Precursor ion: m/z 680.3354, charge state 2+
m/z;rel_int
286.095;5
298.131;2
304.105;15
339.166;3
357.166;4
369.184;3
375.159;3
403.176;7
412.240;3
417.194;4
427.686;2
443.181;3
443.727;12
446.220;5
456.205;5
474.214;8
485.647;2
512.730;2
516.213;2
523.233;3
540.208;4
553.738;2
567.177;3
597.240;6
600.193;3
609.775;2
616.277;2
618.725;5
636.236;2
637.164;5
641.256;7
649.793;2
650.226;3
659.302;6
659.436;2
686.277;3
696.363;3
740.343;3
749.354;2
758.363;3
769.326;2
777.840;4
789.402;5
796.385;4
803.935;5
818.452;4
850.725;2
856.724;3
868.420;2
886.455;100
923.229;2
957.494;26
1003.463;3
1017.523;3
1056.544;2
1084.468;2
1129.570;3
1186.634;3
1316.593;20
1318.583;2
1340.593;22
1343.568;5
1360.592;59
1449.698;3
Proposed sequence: SSEVAPPETDISK
P(correct): 0.70
Precursor neutral mass: 1358.656 Da
Fragment matches:
| m/z | ion |
|---|---|
| 403.176 | b_4 |
| 417.194 | internal-TDIS |
| 443.727 | y_8^2 |
| 446.220 | a_5 |
| 456.205 | b_5-H2O |
| 474.214 | b_5 |
| 789.402 | y_7 |
| 868.420 | y_8-H2O |
| 886.455 | y_8 |
| 957.494 | y_9 |
| 1056.544 | y_10 |

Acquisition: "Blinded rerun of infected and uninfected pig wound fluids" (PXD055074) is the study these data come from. Source species: Sus scrofa domesticus. Sample details: material: wound fluid from dressing; time: 24 hours post infection (day 1); extract: endogenous peptides (30 kDa filtrate). Digestion was done with trypsin. The spectra were recorded on timsTOF HT.